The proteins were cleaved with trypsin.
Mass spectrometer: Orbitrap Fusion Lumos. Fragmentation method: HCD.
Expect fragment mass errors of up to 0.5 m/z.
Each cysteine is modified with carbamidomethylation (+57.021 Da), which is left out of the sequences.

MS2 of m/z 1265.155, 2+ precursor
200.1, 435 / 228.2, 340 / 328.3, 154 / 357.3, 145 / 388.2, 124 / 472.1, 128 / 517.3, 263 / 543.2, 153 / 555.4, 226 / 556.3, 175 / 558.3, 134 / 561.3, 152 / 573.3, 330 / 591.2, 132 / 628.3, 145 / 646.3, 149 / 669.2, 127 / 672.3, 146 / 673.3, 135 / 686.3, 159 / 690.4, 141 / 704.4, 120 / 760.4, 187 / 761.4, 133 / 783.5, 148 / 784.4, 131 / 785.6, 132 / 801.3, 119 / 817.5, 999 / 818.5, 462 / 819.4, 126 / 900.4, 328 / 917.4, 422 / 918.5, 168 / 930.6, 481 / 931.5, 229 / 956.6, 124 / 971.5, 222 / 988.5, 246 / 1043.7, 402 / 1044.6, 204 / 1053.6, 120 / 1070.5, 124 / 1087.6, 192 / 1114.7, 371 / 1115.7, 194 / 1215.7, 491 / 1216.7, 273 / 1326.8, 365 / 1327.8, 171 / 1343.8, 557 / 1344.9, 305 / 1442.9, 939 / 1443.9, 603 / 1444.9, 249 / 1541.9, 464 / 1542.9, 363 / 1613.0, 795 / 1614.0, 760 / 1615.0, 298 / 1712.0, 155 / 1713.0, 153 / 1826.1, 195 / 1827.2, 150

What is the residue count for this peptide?
Residue count: 23.

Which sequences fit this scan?
NIEDTMNVAVVQTALLGNEEQIK [0.99]

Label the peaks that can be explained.
200.1 a2 | 228.2 b2 | 357.3 b3 | 388.2 y3 | 472.1 b4 | 517.3 y4 | 555.4 b5-H2O | 573.3 b5 | 646.3 y5 | 686.3 b6-H2O | 704.4 b6 | 760.4 y6 | 801.3 b7-NH3 | 817.5 y7 | 900.4 b8-NH3 | 917.4 b8 | 918.5 b8+i | 930.6 y8 | 931.5 y8+i | 971.5 b9-NH3 | 988.5 b9 | 1043.7 y9 | 1044.6 y9+i | 1070.5 b10-NH3 | 1087.6 b10 | 1114.7 y10 | 1115.7 y10+i | 1215.7 y11 | 1216.7 y11+i | 1343.8 y12 | 1344.9 y12+i | 1442.9 y13 | 1443.9 y13+i | 1541.9 y14 | 1542.9 y14+i | 1613.0 y15 | 1614.0 y15+i | 1712.0 y16 | 1826.1 y17 | 1827.2 y17+i

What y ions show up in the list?
y3, y4, y5, y6, y7, y8, y9, y10, y11, y12, y13, y14, y15, y16 and y17.